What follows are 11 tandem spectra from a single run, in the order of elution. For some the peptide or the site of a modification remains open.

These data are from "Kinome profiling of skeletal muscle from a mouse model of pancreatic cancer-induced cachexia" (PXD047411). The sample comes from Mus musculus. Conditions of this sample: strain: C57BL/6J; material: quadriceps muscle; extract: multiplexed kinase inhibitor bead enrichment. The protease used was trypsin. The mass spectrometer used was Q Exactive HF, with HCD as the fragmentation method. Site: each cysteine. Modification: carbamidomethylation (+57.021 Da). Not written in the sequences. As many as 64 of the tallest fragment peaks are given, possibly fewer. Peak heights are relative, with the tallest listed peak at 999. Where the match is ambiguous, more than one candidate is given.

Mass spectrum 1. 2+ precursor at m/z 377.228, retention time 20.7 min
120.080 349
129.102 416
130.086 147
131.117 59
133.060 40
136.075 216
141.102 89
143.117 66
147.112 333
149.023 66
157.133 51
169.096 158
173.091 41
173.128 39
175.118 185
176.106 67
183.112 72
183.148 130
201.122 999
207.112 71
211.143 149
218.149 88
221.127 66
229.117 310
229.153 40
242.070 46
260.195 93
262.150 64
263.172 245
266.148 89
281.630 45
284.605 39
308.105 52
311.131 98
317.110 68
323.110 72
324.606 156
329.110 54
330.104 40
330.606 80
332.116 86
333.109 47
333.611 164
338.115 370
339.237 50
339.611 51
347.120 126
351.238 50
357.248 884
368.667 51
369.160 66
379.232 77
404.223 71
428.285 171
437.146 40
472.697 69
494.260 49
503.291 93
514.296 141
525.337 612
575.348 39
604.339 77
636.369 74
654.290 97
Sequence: VEPAPLK (0.98)
Modifications: none | Elemental formula: C35H60N8O10 | Backbone bonds with an ion: 5 of 6 | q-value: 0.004 | Protein: Titin (Ttn, A2ASS6) | Measured neutral mass: 752.441 Da | Residues the ladder does not order: V1-E2
Ions assigned:
120.080 349 ?
129.102 416 y1-H2O
130.086 147 y1-NH3
131.117 59 ?
133.060 40 ?
136.075 216 ?
141.102 89 internal PA-CO
143.117 66 ?
147.112 333 y1
149.023 66 ?
157.133 51 ?
169.096 158 internal PA
173.091 41 ?
173.128 39 ?
175.118 185 ?
176.106 67 ?
183.112 72 ?
183.148 130 internal PL-CO
201.122 999 a2
207.112 71 ?
211.143 149 internal PL
218.149 88 ?
221.127 66 ?
229.117 310 b2
229.153 40 ?
242.070 46 ?
260.195 93 y2
262.150 64 ?
263.172 245 y5^2
266.148 89 internal PAP
281.630 45 ?
284.605 39 ?
308.105 52 ?
311.131 98 ?
317.110 68 ?
323.110 72 ?
324.606 156 ?
329.110 54 ?
330.104 40 ?
330.606 80 ?
332.116 86 ?
333.109 47 ?
333.611 164 ?
338.115 370 ?
339.237 50 y3-H2O
339.611 51 ?
347.120 126 ?
351.238 50 ?
357.248 884 y3
368.667 51 ?
369.160 66 ?
379.232 77 internal PAPL
404.223 71 ?
428.285 171 y4
437.146 40 ?
472.697 69 ?
494.260 49 b5
503.291 93 ?
514.296 141 ?
525.337 612 y5
575.348 39 ?
604.339 77 ?
636.369 74 y6-H2O
654.290 97 ?

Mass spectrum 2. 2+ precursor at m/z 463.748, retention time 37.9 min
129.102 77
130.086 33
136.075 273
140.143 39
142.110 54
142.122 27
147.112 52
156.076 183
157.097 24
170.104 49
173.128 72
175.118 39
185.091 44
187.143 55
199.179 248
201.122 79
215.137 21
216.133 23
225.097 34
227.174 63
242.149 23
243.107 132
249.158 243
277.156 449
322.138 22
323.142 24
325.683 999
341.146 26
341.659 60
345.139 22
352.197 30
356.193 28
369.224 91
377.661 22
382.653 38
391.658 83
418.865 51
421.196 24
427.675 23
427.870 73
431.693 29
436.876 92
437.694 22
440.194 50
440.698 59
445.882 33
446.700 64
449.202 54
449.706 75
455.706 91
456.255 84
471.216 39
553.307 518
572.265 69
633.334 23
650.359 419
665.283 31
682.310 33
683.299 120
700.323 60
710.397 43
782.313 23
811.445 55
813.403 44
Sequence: ILQTDLSH (0.99)
Modifications: none | Elemental formula: C40H67N11O14 | Backbone bonds with an ion: 7 of 7 | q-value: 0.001 | Protein: Titin (Ttn, A2ASS6) | Measured neutral mass: 925.481 Da | Residues the ladder does not order: none
Ions assigned:
129.102 77 ?
130.086 33 ?
136.075 273 ?
140.143 39 ?
142.110 54 ?
142.122 27 ?
147.112 52 ?
156.076 183 y1
157.097 24 ?
170.104 49 ?
173.128 72 ?
175.118 39 ?
185.091 44 ?
187.143 55 ?
199.179 248 a2
201.122 79 ?
215.137 21 ?
216.133 23 ?
225.097 34 y2-H2O
227.174 63 b2
242.149 23 ?
243.107 132 y2
249.158 243 ?
277.156 449 ?
322.138 22 ?
323.142 24 ?
325.683 999 ?
341.146 26 ?
341.659 60 y6-H2O^2
345.139 22 internal QTD
352.197 30 ?
356.193 28 y3
369.224 91 ?
377.661 22 ?
382.653 38 ?
391.658 83 ?
418.865 51 ?
421.196 24 ?
427.675 23 ?
427.870 73 ?
431.693 29 ?
436.876 92 ?
437.694 22 ?
440.194 50 ?
440.698 59 ?
445.882 33 ?
446.700 64 ?
449.202 54 ?
449.706 75 ?
455.706 91 ?
456.255 84 ?
471.216 39 y4
553.307 518 ?
572.265 69 y5
633.334 23 ?
650.359 419 ?
665.283 31 ?
682.310 33 y6-H2O
683.299 120 y6-NH3
700.323 60 y6
710.397 43 ?
782.313 23 ?
811.445 55 ?
813.403 44 y7

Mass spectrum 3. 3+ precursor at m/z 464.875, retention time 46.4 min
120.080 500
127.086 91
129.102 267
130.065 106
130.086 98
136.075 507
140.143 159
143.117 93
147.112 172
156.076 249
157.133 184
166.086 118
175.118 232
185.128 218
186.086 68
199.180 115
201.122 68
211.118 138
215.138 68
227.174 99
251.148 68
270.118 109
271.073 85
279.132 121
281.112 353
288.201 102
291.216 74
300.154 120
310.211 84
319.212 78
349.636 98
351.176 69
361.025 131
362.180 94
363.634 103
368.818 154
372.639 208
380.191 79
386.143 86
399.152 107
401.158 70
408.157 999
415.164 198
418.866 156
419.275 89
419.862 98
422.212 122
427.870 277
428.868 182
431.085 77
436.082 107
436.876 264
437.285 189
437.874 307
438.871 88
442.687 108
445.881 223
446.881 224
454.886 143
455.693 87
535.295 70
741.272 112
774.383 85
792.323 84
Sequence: ANVHIPNDMMNH (0.85)
Modifications: none | Elemental formula: C57H89N19O18S2 | Backbone bonds with an ion: 6 of 11 | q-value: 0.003 | Protein: Nebulin (Neb, A0A571BF58) | Measured neutral mass: 1391.603 Da | Residues the ladder does not order: A1-N2, V3-H4, P6-M9
Ions assigned:
120.080 500 ?
127.086 91 ?
129.102 267 ?
130.065 106 ?
130.086 98 ?
136.075 507 ?
140.143 159 ?
143.117 93 ?
147.112 172 ?
156.076 249 y1
157.133 184 ?
166.086 118 ?
175.118 232 ?
185.128 218 ?
186.086 68 b2
199.180 115 ?
201.122 68 ?
211.118 138 ?
215.138 68 ?
227.174 99 ?
251.148 68 ?
270.118 109 y2
271.073 85 ?
279.132 121 ?
281.112 353 ?
288.201 102 ?
291.216 74 ?
300.154 120 ?
310.211 84 ?
319.212 78 ?
349.636 98 ?
351.176 69 ?
361.025 131 ?
362.180 94 ?
363.634 103 ?
368.818 154 ?
372.639 208 ?
380.191 79 ?
386.143 86 ?
399.152 107 ?
401.158 70 y3
408.157 999 ?
415.164 198 ?
418.866 156 ?
419.275 89 ?
419.862 98 ?
422.212 122 b4
427.870 277 ?
428.868 182 ?
431.085 77 ?
436.082 107 ?
436.876 264 ?
437.285 189 ?
437.874 307 ?
438.871 88 ?
442.687 108 ?
445.881 223 ?
446.881 224 ?
454.886 143 ?
455.693 87 ?
535.295 70 b5
741.272 112 ?
774.383 85 ?
792.323 84 ?

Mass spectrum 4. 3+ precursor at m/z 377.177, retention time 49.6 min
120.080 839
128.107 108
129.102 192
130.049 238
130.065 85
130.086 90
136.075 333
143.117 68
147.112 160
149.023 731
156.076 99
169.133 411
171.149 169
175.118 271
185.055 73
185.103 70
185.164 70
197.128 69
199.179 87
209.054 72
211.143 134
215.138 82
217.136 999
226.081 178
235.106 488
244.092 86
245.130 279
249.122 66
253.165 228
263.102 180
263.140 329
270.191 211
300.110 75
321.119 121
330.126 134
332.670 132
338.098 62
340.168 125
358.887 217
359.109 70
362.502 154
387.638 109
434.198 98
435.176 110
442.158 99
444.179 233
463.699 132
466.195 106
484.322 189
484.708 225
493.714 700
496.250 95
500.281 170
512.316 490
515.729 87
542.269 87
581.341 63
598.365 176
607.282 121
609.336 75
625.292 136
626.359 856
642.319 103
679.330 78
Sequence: VVLDTPEYR with a calcium ion in place of two protons (+37.947 Da) (unlocalised) (0.30)
Measured neutral mass: 1128.509 Da
Ions assigned:
120.080 839 ?
128.107 108 ?
129.102 192 ?
130.049 238 ?
130.065 85 ?
130.086 90 ?
136.075 333 Y immonium
143.117 68 ?
147.112 160 ?
149.023 731 ?
156.076 99 ?
169.133 411 ?
171.149 169 a2
175.118 271 y1
185.055 73 ?
185.103 70 ?
185.164 70 ?
197.128 69 ?
199.179 87 ?
209.054 72 ?
211.143 134 ?
215.138 82 ?
217.136 999 ?
226.081 178 ?
235.106 488 ?
244.092 86 ?
245.130 279 ?
249.122 66 ?
253.165 228 ?
263.102 180 ?
263.140 329 ?
270.191 211 ?
300.110 75 ?
321.119 121 ?
330.126 134 ?
332.670 132 ?
338.098 62 ?
340.168 125 ?
358.887 217 ?
359.109 70 ?
362.502 154 ?
387.638 109 ?
434.198 98 ?
435.176 110 ?
442.158 99 ?
444.179 233 ?
463.699 132 ?
466.195 106 y7^2
484.322 189 ?
484.708 225 ?
493.714 700 ?
496.250 95 ?
500.281 170 ?
512.316 490 ?
515.729 87 y8^2
542.269 87 ?
581.341 63 ?
598.365 176 ?
607.282 121 ?
609.336 75 ?
625.292 136 ?
626.359 856 ?
642.319 103 ?
679.330 78 ?

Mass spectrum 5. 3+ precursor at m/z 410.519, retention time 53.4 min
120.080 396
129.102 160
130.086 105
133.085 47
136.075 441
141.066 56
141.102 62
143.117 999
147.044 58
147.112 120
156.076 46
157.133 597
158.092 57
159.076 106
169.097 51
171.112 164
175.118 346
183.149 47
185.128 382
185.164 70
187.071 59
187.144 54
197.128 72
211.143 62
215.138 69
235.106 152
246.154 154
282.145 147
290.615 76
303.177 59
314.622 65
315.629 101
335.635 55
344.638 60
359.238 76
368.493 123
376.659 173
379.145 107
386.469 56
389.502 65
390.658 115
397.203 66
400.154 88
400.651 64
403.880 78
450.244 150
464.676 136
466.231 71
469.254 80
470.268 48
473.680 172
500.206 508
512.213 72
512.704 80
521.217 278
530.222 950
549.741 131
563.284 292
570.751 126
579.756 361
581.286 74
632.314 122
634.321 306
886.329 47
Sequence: AVLEEAEFQR and a calcium ion in place of two protons (+37.947 Da), position not fixed by the fragments (0.90)
Protein: Myomesin 2 (Myom2, Q14BI5) | Measured neutral mass: 1228.535 Da
Ions assigned:
120.080 396 F immonium
129.102 160 ?
130.086 105 ?
133.085 47 ?
136.075 441 ?
141.066 56 ?
141.102 62 ?
143.117 999 a2
147.044 58 ?
147.112 120 ?
156.076 46 ?
157.133 597 ?
158.092 57 y1-NH3
159.076 106 ?
169.097 51 ?
171.112 164 b2
175.118 346 y1
183.149 47 ?
185.128 382 ?
185.164 70 ?
187.071 59 ?
187.144 54 ?
197.128 72 ?
211.143 62 ?
215.138 69 ?
235.106 152 ?
246.154 154 ?
282.145 147 ?
290.615 76 ?
303.177 59 y2
314.622 65 ?
315.629 101 ?
335.635 55 ?
344.638 60 ?
359.238 76 ?
368.493 123 ?
376.659 173 ?
379.145 107 ?
386.469 56 ?
389.502 65 ?
390.658 115 ?
397.203 66 ?
400.154 88 ?
400.651 64 ?
403.880 78 ?
450.244 150 y3
464.676 136 y7-H2O^2
466.231 71 ?
469.254 80 ?
470.268 48 ?
473.680 172 y7^2
500.206 508 ?
512.213 72 ?
512.704 80 ?
521.217 278 y8-H2O^2
530.222 950 y8^2
549.741 131 ?
563.284 292 ?
570.751 126 y9-H2O^2
579.756 361 y9^2
581.286 74 ?
632.314 122 y5-H2O
634.321 306 ?
886.329 47 ?

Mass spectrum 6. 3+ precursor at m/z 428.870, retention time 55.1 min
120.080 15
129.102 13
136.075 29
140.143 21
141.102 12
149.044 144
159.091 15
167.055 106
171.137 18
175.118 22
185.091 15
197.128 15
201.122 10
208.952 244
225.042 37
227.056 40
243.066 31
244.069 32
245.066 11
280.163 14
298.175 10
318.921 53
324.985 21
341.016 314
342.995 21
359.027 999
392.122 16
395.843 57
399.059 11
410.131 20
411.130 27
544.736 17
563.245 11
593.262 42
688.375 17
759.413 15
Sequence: unidentified
Measured neutral mass: 1283.588 Da

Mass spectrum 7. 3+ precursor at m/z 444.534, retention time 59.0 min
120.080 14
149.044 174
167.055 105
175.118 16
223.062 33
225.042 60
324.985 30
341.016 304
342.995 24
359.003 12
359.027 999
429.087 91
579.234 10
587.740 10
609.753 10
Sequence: INTSAFELNER with a calcium ion in place of two protons (+37.947 Da) (unlocalised) (0.30)
Measured neutral mass: 1330.580 Da
Ions assigned:
120.080 14 F immonium
149.044 174 ?
167.055 105 ?
175.118 16 y1
223.062 33 ?
225.042 60 ?
324.985 30 ?
341.016 304 ?
342.995 24 ?
359.003 12 ?
359.027 999 ?
429.087 91 ?
579.234 10 ?
587.740 10 ?
609.753 10 y10^2

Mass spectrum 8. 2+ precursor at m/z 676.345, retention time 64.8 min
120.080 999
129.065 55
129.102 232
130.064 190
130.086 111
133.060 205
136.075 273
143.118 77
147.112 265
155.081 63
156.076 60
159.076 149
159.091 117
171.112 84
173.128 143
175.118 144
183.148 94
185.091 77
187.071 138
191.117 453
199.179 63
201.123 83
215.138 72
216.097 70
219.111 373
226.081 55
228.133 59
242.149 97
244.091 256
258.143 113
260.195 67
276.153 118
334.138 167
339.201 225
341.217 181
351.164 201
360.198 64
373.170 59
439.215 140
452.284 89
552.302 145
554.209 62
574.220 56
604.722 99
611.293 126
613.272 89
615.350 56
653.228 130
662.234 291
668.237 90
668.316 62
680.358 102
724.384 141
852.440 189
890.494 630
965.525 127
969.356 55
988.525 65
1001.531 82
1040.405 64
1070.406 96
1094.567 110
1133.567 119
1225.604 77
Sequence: FADQPIQIYEK (0.99)
Modifications: none | Elemental formula: C63H94N14O19 | Backbone bonds with an ion: 8 of 10 | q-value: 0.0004 | Measured neutral mass: 1350.675 Da | Residues the ladder does not order: F1-A2, P5-I6
Ions assigned:
120.080 999 F immonium
129.065 55 ?
129.102 232 y1-H2O
130.064 190 ?
130.086 111 y1-NH3
133.060 205 ?
136.075 273 Y immonium
143.118 77 ?
147.112 265 y1
155.081 63 ?
156.076 60 ?
159.076 149 internal AD-CO
159.091 117 ?
171.112 84 ?
173.128 143 ?
175.118 144 ?
183.148 94 ?
185.091 77 ?
187.071 138 internal AD
191.117 453 a2
199.179 63 ?
201.123 83 ?
215.138 72 ?
216.097 70 internal DQ-CO
219.111 373 b2
226.081 55 ?
228.133 59 ?
242.149 97 internal IQ
244.091 256 internal DQ
258.143 113 y2-H2O
260.195 67 ?
276.153 118 y2
334.138 167 b3
339.201 225 internal QPI
341.217 181 ?
351.164 201 ?
360.198 64 ?
373.170 59 ?
439.215 140 y3
452.284 89 internal PIQI
552.302 145 y4
554.209 62 ?
574.220 56 ?
604.722 99 ?
611.293 126 ?
613.272 89 ?
615.350 56 internal PIQIY
653.228 130 ?
662.234 291 ?
668.237 90 ?
668.316 62 ?
680.358 102 y5
724.384 141 ?
852.440 189 ?
890.494 630 y7
965.525 127 ?
969.356 55 ?
988.525 65 ?
1001.531 82 y8-NH3
1040.405 64 ?
1070.406 96 ?
1094.567 110 ?
1133.567 119 y9
1225.604 77 ?

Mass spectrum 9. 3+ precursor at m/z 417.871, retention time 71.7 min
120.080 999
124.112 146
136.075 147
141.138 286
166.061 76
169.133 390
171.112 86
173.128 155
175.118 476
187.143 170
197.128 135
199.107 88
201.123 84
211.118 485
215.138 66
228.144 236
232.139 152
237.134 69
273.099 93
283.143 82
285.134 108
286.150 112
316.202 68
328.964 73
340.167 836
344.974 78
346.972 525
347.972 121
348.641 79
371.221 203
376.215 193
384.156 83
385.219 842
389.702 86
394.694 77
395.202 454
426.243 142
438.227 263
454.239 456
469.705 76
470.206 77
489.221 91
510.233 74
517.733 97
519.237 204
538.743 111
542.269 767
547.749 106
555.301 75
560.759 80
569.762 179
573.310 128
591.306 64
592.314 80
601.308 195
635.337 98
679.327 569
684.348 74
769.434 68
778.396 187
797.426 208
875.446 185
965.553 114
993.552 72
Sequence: LTVIEPAWER with a calcium ion in place of two protons (+37.947 Da) (unlocalised) (0.40)
Measured neutral mass: 1250.591 Da
Ions assigned:
120.080 999 ?
124.112 146 ?
136.075 147 ?
141.138 286 ?
166.061 76 ?
169.133 390 ?
171.112 86 ?
173.128 155 ?
175.118 476 y1
187.143 170 a2
197.128 135 b2-H2O
199.107 88 ?
201.123 84 ?
211.118 485 ?
215.138 66 b2
228.144 236 ?
232.139 152 ?
237.134 69 ?
273.099 93 ?
283.143 82 ?
285.134 108 ?
286.150 112 ?
316.202 68 ?
328.964 73 ?
340.167 836 ?
344.974 78 ?
346.972 525 ?
347.972 121 ?
348.641 79 y5^2
371.221 203 ?
376.215 193 ?
384.156 83 ?
385.219 842 ?
389.702 86 ?
394.694 77 ?
395.202 454 ?
426.243 142 ?
438.227 263 ?
454.239 456 ?
469.705 76 y7^2
470.206 77 y7^2 isotope
489.221 91 ?
510.233 74 y8-H2O^2
517.733 97 ?
519.237 204 y8^2
538.743 111 ?
542.269 767 ?
547.749 106 ?
555.301 75 ?
560.759 80 y9-H2O^2
569.762 179 y9^2
573.310 128 ?
591.306 64 ?
592.314 80 ?
601.308 195 ?
635.337 98 ?
679.327 569 ?
684.348 74 ?
769.434 68 ?
778.396 187 ?
797.426 208 ?
875.446 185 ?
965.553 114 ?
993.552 72 ?

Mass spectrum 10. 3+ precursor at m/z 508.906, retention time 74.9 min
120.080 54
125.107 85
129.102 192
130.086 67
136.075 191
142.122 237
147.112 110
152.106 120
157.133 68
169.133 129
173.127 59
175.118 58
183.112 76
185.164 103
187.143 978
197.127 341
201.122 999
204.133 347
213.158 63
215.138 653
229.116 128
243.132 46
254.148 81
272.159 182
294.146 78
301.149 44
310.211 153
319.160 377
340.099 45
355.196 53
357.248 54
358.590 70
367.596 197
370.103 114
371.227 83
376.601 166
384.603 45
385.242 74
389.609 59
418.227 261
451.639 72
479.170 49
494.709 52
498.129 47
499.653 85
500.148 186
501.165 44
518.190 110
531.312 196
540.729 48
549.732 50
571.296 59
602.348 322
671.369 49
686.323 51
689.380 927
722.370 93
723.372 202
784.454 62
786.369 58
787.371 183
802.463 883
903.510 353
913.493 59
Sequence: IEALPSDISIDEGK + a calcium ion in place of two protons (+37.947 Da) (site open) (0.25)
Measured neutral mass: 1523.696 Da
Ions assigned:
120.080 54 ?
125.107 85 ?
129.102 192 y1-H2O
130.086 67 y1-NH3
136.075 191 ?
142.122 237 ?
147.112 110 y1
152.106 120 ?
157.133 68 ?
169.133 129 ?
173.127 59 ?
175.118 58 ?
183.112 76 ?
185.164 103 ?
187.143 978 ?
197.127 341 ?
201.122 999 ?
204.133 347 y2
213.158 63 ?
215.138 653 a2
229.116 128 ?
243.132 46 b2
254.148 81 ?
272.159 182 ?
294.146 78 ?
301.149 44 ?
310.211 153 ?
319.160 377 ?
340.099 45 ?
355.196 53 ?
357.248 54 ?
358.590 70 ?
367.596 197 ?
370.103 114 ?
371.227 83 ?
376.601 166 ?
384.603 45 ?
385.242 74 ?
389.609 59 ?
418.227 261 ?
451.639 72 ?
479.170 49 ?
494.709 52 ?
498.129 47 ?
499.653 85 ?
500.148 186 ?
501.165 44 ?
518.190 110 ?
531.312 196 ?
540.729 48 y10-H2O^2
549.732 50 y10^2
571.296 59 ?
602.348 322 ?
671.369 49 ?
686.323 51 ?
689.380 927 ?
722.370 93 ?
723.372 202 ?
784.454 62 ?
786.369 58 ?
787.371 183 ?
802.463 883 ?
903.510 353 ?
913.493 59 ?

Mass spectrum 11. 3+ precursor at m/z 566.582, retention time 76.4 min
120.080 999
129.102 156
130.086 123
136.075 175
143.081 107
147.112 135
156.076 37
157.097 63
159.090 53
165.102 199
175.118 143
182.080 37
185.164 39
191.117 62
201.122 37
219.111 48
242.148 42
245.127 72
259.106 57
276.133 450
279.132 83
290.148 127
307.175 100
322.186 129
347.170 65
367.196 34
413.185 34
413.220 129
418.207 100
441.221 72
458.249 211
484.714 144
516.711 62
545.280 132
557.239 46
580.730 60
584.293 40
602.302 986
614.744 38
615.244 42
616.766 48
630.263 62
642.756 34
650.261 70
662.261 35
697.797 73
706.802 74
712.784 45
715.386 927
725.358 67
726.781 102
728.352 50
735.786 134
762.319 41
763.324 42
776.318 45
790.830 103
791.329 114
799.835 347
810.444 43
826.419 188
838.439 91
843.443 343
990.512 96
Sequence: VGEIAPGFAYSEYEK, carrying a calcium ion in place of two protons (+37.947 Da) at an undetermined site (0.40)
Measured neutral mass: 1696.724 Da
Ions assigned:
120.080 999 F immonium
129.102 156 a2
130.086 123 y1-NH3
136.075 175 Y immonium
143.081 107 ?
147.112 135 y1
156.076 37 ?
157.097 63 b2
159.090 53 ?
165.102 199 ?
175.118 143 ?
182.080 37 ?
185.164 39 ?
191.117 62 ?
201.122 37 ?
219.111 48 ?
242.148 42 ?
245.127 72 ?
259.106 57 ?
276.133 450 internal GFA
279.132 83 ?
290.148 127 ?
307.175 100 ?
322.186 129 ?
347.170 65 ?
367.196 34 ?
413.185 34 ?
413.220 129 ?
418.207 100 ?
441.221 72 ?
458.249 211 ?
484.714 144 ?
516.711 62 ?
545.280 132 ?
557.239 46 ?
580.730 60 ?
584.293 40 ?
602.302 986 ?
614.744 38 y10^2
615.244 42 y10^2 isotope
616.766 48 ?
630.263 62 ?
642.756 34 ?
650.261 70 y11^2
662.261 35 ?
697.797 73 y12-H2O^2
706.802 74 y12^2
712.784 45 ?
715.386 927 ?
725.358 67 ?
726.781 102 ?
728.352 50 ?
735.786 134 ?
762.319 41 y13-H2O^2
763.324 42 ?
776.318 45 ?
790.830 103 y14-H2O^2
791.329 114 y14-H2O^2 isotope
799.835 347 y14^2
810.444 43 ?
826.419 188 ?
838.439 91 ?
843.443 343 ?
990.512 96 ?